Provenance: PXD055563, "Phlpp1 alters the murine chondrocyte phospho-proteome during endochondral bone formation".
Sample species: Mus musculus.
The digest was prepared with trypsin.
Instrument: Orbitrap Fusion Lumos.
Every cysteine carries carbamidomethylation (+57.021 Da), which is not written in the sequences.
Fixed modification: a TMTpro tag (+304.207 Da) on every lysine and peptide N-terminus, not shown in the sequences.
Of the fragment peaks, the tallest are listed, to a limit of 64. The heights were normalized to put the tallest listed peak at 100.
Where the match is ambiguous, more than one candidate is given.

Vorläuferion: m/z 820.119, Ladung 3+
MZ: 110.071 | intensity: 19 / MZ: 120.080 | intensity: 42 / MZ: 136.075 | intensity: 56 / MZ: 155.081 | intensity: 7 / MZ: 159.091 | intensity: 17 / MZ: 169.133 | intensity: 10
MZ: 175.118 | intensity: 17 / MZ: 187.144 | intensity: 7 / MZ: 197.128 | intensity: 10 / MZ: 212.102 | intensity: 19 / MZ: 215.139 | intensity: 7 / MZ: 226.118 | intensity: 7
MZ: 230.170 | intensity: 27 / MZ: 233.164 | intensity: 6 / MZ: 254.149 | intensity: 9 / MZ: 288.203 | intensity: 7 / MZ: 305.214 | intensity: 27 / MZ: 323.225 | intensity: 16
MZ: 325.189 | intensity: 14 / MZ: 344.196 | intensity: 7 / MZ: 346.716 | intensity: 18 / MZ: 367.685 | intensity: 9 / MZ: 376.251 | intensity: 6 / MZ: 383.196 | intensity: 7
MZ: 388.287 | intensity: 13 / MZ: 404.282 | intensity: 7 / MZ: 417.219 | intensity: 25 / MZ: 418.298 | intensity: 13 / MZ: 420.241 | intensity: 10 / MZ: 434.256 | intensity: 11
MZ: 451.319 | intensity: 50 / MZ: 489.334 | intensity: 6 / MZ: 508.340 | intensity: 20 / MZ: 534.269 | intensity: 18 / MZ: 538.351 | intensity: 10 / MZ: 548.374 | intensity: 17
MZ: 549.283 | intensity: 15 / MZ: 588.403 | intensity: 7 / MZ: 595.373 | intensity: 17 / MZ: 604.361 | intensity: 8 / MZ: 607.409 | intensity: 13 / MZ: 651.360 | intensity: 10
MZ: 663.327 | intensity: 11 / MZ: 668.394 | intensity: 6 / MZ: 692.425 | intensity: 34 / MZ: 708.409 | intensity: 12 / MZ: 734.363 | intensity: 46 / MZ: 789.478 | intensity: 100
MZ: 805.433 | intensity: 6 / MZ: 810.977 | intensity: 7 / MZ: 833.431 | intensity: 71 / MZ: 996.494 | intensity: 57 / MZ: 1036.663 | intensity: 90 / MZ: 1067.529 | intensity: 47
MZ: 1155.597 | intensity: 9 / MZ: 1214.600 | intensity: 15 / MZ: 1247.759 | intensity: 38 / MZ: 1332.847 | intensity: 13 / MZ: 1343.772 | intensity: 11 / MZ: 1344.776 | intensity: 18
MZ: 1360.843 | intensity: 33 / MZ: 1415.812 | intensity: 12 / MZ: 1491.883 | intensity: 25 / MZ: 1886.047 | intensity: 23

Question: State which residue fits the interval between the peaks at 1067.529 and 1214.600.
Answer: A gap of 147.071 fits phenylalanine (F), residue mass 147.068.

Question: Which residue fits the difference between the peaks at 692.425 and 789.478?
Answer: The difference is 97.053, which corresponds to proline (P), residue mass 97.053.

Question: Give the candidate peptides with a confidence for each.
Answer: {"EN(+0.98)NAVYAFLGLTAPPGSK": "very strong"}

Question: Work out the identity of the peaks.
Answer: 789.478 [y5], 833.431 [b5], 996.494 [b6], 136.075 [Y immonium], 451.319 [y1], 1067.529 [b7], 734.363 [b4], 120.080 [F immonium], 692.425 [y4], 305.214 [intact tag], 346.716 [y4++], 595.373 [y3], 549.283 [b2], 1214.600 [b8], 434.256 [b1], 663.327 [b3], 538.351 [y2], 197.128 [int(LT-H2O)], 187.144 [int(LT-CO)], 215.139 [int(LT)], 155.081 [int(PG)], 805.433 [a5]

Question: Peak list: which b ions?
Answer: b1, b2, b3, b4, b5, b6, b7 and b8.

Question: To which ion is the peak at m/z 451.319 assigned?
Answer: At m/z 451.319: y1, corresponding to the last residue (K), charge 1+.